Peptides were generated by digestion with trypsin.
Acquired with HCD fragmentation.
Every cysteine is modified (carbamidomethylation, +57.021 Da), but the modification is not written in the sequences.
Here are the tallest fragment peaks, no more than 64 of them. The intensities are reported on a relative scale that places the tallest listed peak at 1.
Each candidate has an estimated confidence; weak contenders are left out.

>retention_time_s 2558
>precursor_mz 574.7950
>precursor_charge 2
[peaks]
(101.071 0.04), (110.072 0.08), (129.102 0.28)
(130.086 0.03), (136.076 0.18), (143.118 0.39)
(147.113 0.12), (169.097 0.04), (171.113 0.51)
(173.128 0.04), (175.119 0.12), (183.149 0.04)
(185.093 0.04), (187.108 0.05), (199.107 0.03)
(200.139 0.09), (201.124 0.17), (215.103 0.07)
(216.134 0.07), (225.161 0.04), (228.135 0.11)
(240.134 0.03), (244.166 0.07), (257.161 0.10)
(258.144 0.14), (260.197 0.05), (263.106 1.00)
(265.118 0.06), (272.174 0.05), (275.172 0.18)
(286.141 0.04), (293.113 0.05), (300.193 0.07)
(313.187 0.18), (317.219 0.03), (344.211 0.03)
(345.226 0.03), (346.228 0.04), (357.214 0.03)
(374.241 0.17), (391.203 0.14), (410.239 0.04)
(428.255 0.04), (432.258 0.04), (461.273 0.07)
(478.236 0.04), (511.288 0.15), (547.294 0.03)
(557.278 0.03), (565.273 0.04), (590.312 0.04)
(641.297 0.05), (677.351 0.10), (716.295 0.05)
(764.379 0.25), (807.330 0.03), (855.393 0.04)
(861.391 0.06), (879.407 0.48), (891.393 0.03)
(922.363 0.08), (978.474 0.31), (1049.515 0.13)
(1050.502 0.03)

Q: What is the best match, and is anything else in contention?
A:
1. VAVDSSESNLK - 99%

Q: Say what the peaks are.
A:
147.113: y1
260.197: y2
374.241: y3
461.273: y4
590.312: y5
677.351: y6
764.379: y7
879.407: y8
978.474: y9
1049.515: y10
171.113: b2
129.102: y1-H2O
130.086: y1-NH3
357.214: y3-NH3
861.391: y8-H2O
143.118: a2
286.141: internal AVD

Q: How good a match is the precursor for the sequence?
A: m/z (calc) = 574.7933; error = +2.9 ppm.

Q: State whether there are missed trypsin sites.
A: The peptide contains none.